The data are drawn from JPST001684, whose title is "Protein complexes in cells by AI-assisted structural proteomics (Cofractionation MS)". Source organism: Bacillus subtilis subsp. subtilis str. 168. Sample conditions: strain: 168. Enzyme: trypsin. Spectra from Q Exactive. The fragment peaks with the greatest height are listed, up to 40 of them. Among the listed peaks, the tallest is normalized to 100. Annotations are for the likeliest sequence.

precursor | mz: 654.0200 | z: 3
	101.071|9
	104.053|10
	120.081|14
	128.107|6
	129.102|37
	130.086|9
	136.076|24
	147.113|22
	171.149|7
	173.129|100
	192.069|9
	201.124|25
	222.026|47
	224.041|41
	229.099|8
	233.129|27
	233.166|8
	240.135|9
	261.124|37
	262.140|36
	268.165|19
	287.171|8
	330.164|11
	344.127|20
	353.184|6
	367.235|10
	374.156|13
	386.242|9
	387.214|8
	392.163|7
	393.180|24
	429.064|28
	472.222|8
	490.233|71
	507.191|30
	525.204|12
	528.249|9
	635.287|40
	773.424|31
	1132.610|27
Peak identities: y1 = 147.113 | y7 = 773.424 | y7 2+ = 387.214 | y10 = 1132.610 | b2 = 201.124 | b3 = 330.164 | y1-H2O = 129.102 | y1-NH3 = 130.086 | a2 = 173.129 | int(PMVEA) = 528.249 | immonium Q = 101.071 | immonium M = 104.053 | immonium Y = 136.076
Candidate: TVELQEKPYVPMVEAVK (90%)
Molecular formula: C89H146N20O27S | Theoretical neutral mass: 1959.0387 Da | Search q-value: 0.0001 | From protein: Alpha-acetolactate decarboxylase (alsD, Q04777) | Position in protein: 143-159 | Neutral mass: 1959.038 Da | Residues the ladder does not order: T1-V2, L4-K7, P8-V10, P11-V16